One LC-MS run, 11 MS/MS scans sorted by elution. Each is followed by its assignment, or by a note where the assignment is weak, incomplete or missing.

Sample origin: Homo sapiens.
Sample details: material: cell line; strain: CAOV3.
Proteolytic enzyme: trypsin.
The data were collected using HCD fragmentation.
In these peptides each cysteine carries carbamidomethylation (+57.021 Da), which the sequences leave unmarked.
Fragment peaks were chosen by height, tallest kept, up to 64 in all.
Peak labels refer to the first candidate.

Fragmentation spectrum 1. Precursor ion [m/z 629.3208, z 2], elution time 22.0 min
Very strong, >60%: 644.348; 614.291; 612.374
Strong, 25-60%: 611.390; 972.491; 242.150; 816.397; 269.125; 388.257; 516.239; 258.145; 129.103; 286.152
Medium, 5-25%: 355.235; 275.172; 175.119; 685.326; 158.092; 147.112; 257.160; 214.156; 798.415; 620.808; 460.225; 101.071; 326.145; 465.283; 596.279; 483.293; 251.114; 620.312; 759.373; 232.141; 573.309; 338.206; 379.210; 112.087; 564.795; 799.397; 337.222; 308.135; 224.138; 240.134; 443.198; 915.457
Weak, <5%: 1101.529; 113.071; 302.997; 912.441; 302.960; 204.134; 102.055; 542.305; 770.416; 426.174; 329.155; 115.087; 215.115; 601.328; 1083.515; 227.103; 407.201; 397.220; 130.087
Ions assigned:
y1	175.119
y2	232.141
y4	460.225
y5	573.309
y6	644.348
y7	759.373
y8	816.397
y9	915.457
y10	972.491
y11++	564.795
b2	286.152
b6	614.291
b7	685.326
b8	798.415
b9	912.441
b11	1083.515
y1-NH3	158.092
y2-NH3	215.115
y3-NH3	329.155
y4-NH3	443.198
b2-NH3	269.125
b3-NH3	326.145
b6-H2O	596.279
a1	102.055
a8	770.416
prec-H2O++	620.312
prec-NH3++	620.808
imm R-NH3	112.087
Candidates:
* ERGVGDAINNGR 0.99
PTMs: none; Mass error: +3.9 ppm; Matched intensity: 50%; Observed mass: 1256.627 Da

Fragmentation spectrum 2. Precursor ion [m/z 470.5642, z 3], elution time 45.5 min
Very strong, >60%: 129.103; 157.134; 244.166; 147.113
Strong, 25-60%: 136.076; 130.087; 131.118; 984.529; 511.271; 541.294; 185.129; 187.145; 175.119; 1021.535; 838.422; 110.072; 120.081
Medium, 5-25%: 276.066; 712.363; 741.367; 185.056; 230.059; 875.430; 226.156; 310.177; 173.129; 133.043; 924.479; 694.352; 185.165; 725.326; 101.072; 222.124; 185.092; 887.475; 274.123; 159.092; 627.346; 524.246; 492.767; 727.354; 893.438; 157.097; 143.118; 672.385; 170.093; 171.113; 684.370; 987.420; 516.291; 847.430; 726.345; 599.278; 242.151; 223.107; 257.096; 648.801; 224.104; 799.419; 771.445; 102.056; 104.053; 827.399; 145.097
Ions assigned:
y1	147.113
y2	310.177
y7	924.479
y8	1021.535
y8++	511.271
y10++	648.801
b2	274.123
b8	987.420
y1-H2O	129.103
y1-NH3	130.087
internal PSERE	599.278
internal PSEREL	712.363
imm E	102.056
imm C(cam)	133.043
imm Y	136.076
Candidates:
* LCDPSERELYK 0.99
PTMs: only the fixed ones; Mass error: +3.6 ppm; Matched intensity: 33%; Observed mass: 1408.671 Da

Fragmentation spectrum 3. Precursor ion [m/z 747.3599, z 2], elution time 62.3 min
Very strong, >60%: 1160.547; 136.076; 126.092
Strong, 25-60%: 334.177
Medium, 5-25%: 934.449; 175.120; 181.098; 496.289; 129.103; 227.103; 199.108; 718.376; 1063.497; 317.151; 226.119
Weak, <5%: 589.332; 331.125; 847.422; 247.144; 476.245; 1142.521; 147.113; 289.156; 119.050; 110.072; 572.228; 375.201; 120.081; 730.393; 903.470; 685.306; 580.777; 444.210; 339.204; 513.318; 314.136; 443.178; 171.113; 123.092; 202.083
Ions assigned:
y1	175.120
y3	375.201
y4	476.245
y5	589.332
y6	718.376
y7	847.422
y8	934.449
y9	1063.497
y10	1160.547
y10++	580.777
b2	334.177
b2-NH3	317.151
internal PE-CO	199.108
internal PE	227.103
internal PES	314.136
internal PESE	443.178
internal PESEEL	685.306
imm Y	136.076
Candidates:
* [Acetyl]-YKPESEELTAER 0.99
PTMs: acetylation on the N-terminus; Mass error: +0.5 ppm; Matched intensity: 68%; Observed mass: 1492.705 Da

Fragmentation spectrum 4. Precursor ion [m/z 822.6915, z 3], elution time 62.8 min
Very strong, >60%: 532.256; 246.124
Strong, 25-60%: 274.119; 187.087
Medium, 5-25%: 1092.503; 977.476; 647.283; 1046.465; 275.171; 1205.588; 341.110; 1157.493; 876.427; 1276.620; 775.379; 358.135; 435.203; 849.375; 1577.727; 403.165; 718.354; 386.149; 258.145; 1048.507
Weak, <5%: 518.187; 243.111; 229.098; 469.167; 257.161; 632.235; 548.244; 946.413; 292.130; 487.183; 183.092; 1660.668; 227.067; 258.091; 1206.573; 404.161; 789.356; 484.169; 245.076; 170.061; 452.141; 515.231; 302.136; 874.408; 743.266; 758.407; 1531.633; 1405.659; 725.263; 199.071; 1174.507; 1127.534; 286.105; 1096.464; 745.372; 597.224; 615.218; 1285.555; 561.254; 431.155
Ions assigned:
y2	275.171
y3	435.203
y4	532.256
y5	647.283
y6	775.379
y7	876.427
y8	977.476
y9	1092.503
y10	1205.588
y11	1276.620
y12	1405.659
y14	1577.727
y14++	789.356
y19++	1096.464
b2	274.119
b3	403.165
b4	518.187
b5	632.235
y2-H2O	257.161
y2-NH3	258.145
y4-NH3	515.231
b6-NH3	743.266
a2	246.124
internal ED-H2O	227.067
internal NQ	243.111
internal ED	245.076
internal PC	258.091
internal DNQ	358.135
internal PCQ	386.149
internal WED	431.155
internal EDNQ	487.183
Candidates:
* SWEDNQQGDEALDTTKDPCQK isolated at M+1 0.90
PTMs: only the fixed ones; Matched intensity: 70%; Observed mass: 2465.053 Da (M+1 peak)

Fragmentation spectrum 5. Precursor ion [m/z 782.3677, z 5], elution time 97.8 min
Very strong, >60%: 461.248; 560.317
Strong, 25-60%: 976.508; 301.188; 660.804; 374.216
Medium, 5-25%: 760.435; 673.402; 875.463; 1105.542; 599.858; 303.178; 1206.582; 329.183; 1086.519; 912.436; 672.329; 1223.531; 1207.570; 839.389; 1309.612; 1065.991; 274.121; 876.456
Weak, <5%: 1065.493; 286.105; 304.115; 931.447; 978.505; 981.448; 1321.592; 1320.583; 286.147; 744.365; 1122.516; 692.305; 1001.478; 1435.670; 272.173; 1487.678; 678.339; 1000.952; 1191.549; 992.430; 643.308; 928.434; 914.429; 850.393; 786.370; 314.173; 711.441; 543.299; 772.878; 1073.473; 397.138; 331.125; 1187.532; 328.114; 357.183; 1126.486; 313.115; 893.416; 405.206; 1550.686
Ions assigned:
y2	303.178
y3	374.216
y4	461.248
y5	560.317
y6	673.402
y7	760.435
y8	875.463
y9	976.508
y10	1105.542
y11	1206.582
y13	1435.670
y14	1550.686
b4	329.183
b8	744.365
b13	1309.612
b19++	893.416
b22++	1065.493
b23++	1122.516
b24+++	786.370
y2-NH3	286.147
y3-NH3	357.183
b20-NH3++	928.434
a4	301.188
internal TDS-H2O	286.105
internal TDS	304.115
internal NDT-H2O	313.115
internal NDT	331.125
b22++ M+1	1065.991
Candidates:
* TGGIGDSRPPSFHPHAGGGSQENLDNDTETDSLVSAQR isolated at M+1 0.90
PTMs: none; Matched intensity: 72%; Observed mass: 3906.802 Da (M+1 peak)

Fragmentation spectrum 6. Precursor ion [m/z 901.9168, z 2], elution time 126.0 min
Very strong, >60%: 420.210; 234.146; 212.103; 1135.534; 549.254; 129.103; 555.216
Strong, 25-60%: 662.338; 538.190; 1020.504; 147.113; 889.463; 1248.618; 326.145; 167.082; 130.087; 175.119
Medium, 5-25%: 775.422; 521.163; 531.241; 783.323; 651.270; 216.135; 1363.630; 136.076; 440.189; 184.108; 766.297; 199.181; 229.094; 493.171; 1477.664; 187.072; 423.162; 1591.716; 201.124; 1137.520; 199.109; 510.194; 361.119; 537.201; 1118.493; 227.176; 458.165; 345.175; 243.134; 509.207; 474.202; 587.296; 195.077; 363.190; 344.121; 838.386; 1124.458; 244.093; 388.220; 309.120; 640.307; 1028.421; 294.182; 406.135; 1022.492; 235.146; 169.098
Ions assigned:
y1	147.113
y2	234.146
y3	363.190
y4	420.210
y5	549.254
y6	662.338
y7	775.422
y8	889.463
y9	1020.504
y10	1135.534
y11	1248.618
y12	1363.630
y14	1591.716
b2	212.103
b3	326.145
b4	440.189
b5	555.216
b7	783.323
b9	1028.421
y1-H2O	129.103
y1-NH3	130.087
y2-H2O	216.135
y3-H2O	345.175
y5-H2O	531.241
y10-NH3	1118.493
b2-NH3	195.077
b3-NH3	309.120
b4-NH3	423.162
b5-H2O	537.201
b5-NH3	538.190
b6-NH3	651.270
b7-NH3	766.297
b10-NH3	1124.458
a2	184.108
internal EG	187.072
internal LL-CO	199.181
internal LL	227.176
internal NN	229.094
internal LE	243.134
internal NND	344.121
internal DMN	361.119
internal NNND	458.165
internal IDMN	474.202
y2 M+1	235.146
Candidates:
* PNNNDIDMNLLEGESK 0.99
PTMs: none; Mass error: +2.1 ppm; Matched intensity: 82%; Observed mass: 1801.819 Da

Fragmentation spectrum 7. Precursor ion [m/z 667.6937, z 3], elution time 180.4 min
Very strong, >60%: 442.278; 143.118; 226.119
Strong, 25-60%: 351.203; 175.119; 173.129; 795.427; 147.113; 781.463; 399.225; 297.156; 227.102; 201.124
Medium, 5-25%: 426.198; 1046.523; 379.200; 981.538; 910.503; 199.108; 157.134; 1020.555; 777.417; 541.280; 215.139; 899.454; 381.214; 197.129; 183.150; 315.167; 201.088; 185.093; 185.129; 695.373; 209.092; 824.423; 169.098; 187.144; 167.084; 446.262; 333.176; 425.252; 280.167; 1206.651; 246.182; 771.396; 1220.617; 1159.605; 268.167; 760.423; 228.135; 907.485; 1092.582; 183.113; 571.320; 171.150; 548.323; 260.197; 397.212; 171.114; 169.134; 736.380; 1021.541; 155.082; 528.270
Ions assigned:
y1	175.119
y4	442.278
y5	571.320
y7	781.463
y8	910.503
y9	981.538
y11	1206.651
b2	227.102
b4	397.212
b8	795.427
b12	1220.617
y4-NH3	425.252
b2-H2O	209.092
b4-H2O	379.200
b8-H2O	777.417
a2	199.108
internal PGI	268.167
internal PQA	297.156
internal PSLT	399.225
internal PQAE	426.198
Candidates:
* EPGIPSLTPQAELPEPAVR 0.99
PTMs: none; Mass error: +0.7 ppm; Matched intensity: 38%; Observed mass: 2000.059 Da

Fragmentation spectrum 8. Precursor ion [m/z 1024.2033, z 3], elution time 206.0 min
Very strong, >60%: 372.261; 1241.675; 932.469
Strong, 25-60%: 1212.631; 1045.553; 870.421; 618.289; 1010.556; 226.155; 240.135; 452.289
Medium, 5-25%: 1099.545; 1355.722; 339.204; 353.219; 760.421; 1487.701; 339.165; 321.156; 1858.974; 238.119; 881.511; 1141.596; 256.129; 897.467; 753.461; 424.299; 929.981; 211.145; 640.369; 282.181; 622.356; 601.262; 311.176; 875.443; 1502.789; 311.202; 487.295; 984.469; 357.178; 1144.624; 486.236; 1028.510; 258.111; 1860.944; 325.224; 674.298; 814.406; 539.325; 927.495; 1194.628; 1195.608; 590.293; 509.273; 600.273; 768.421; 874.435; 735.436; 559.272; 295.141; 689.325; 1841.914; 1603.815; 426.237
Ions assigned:
y3	372.261
y4	487.295
y7	760.421
y8	875.443
y9	932.469
y10	1045.553
y11	1144.624
y12	1241.675
y13	1355.722
y14	1502.789
y18	1858.974
y18++	929.981
b2	211.145
b3	282.181
b4	353.219
b5	452.289
b6	539.325
b7	640.369
b8	753.461
b9	881.511
b10	1010.556
b11	1141.596
b12	1212.631
y18-NH3	1841.914
b7-H2O	622.356
b8-H2O	735.436
b12-H2O	1194.628
b12-NH3	1195.608
a4	325.224
internal PK	226.155
internal PGT-H2O	238.119
internal PAA	240.135
internal PGT	256.129
internal QE	258.111
internal PAAV	339.204
internal PGTT	357.178
internal PAAVS	426.237
internal PGTTFN	618.289
Candidates:
* LPAAVSTLQEMAPGTTFNPVIGDSSVDPKK 0.85
* PLAAVSTLQEMAPGTTFNPVIGDSSVDPKK 0.15
Two adjacent residues could be the other way round.
PTMs: none; Mass error: +6.1 ppm; Matched intensity: 73%; Observed mass: 3069.588 Da

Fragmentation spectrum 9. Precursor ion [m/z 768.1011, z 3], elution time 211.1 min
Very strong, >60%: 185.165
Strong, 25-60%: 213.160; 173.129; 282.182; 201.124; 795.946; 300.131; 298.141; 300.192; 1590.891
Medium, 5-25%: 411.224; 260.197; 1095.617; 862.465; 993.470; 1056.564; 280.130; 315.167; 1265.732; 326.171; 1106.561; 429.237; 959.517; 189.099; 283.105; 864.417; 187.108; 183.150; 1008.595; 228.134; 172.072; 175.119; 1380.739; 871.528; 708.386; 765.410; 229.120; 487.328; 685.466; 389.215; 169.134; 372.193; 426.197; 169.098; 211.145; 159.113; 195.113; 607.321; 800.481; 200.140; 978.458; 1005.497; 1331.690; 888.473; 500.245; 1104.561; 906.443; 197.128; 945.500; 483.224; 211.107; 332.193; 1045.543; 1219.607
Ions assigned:
y2	260.197
y4	487.328
y6	685.466
y7	800.481
y8	871.528
y9	1008.595
y10	1095.617
y12	1265.732
y13	1380.739
y15	1590.891
y15++	795.946
y17++	888.473
y18++	945.500
b2	213.160
b3	300.192
b3-H2O	282.182
a2	185.165
internal VS-CO	159.113
internal VS-H2O	169.098
internal NG	172.072
internal SI-CO	173.129
internal PL-CO	183.150
internal VS	187.108
internal IN-CO	200.140
internal SI	201.124
internal PL	211.145
internal IN	228.134
internal LD	229.120
internal NGQ	300.131
internal SIN	315.167
internal PLD	326.171
Candidates:
* IVSINGQPLDGLSHADVVNLLK 0.99
PTMs: none; Mass error: +5.3 ppm; Matched intensity: 63%; Observed mass: 2301.281 Da

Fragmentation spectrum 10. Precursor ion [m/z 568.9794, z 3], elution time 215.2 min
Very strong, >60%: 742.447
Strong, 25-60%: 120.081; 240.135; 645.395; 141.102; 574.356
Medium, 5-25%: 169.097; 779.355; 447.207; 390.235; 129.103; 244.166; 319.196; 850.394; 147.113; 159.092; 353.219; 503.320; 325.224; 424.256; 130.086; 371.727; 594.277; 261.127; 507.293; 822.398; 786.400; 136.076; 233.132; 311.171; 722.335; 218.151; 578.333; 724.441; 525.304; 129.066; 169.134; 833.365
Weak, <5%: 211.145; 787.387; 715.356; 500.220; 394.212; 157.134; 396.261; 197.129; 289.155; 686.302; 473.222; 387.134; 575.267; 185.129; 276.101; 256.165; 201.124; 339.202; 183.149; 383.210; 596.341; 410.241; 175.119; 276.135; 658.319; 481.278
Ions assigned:
y1	147.113
y2	218.151
y3	319.196
y4	390.235
y5	503.320
y6	574.356
y7	645.395
y8	742.447
y8++	371.727
b2	261.127
b3	447.207
b4	594.277
b5	722.335
b6	779.355
b7	850.394
y1-H2O	129.103
y1-NH3	130.086
y2-NH3	201.124
y8-H2O	724.441
b2-CH4SO	197.129
b3-CH4SO	383.210
b6-CH4SO	715.356
b7-CH4SO	786.400
b7-NH3	833.365
a2	233.132
a7	822.398
internal GA	129.066
internal PA-CO	141.102
internal AI-CO	157.134
internal PA	169.097
internal IP-CO	183.149
internal AI	185.129
internal IP	211.145
internal PAA	240.135
internal AAI	256.165
internal FQ	276.135
internal GAIP	339.202
internal AIPA	353.219
internal PAAIA	424.256
internal PAAIAT	525.304
imm F	120.081
imm W	159.092
Candidates:
* M[Oxidation]LWFQGAIPAAIATAK 0.99
PTMs: oxidation on M1; Mass error: +5.5 ppm; Matched intensity: 83%; Observed mass: 1703.916 Da

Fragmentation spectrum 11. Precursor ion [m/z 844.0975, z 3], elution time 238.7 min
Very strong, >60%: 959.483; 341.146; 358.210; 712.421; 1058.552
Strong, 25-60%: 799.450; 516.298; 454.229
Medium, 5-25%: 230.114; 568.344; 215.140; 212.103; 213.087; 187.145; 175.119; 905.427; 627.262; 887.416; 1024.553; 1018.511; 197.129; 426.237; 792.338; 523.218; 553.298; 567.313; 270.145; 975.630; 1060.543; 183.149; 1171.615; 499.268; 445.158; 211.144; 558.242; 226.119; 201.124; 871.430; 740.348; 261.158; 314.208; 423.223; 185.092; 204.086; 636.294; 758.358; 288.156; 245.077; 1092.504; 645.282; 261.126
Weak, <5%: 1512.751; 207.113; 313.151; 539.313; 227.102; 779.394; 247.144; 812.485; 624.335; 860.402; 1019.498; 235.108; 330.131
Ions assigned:
y1	175.119
y4	516.298
y6	712.421
y7	799.450
y8	959.483
y9	1058.552
b2	235.108
b7	792.338
b8	905.427
b9	1018.511
y4-NH3	499.268
b8-H2O	887.416
a2	207.113
internal LP-CO	183.149
internal SP	185.092
internal PV	197.129
internal SL	201.124
internal LP	211.144
internal PD	213.087
internal DE	245.077
internal EEA	330.131
internal PDQ	341.146
internal DEEA	445.158
internal LPDQ	454.229
internal PDQIV	553.298
Candidates:
* FSLDEEAILPDQIVCSPVPMLR isolated at M+1 0.80
* FSLDEEAILPDQ[Deamidated]IVCSPVPMLR 0.10
The 1 Da shift has two readings: isotope or deamidation.
Observed mass: 2529.271 Da (M+1 peak)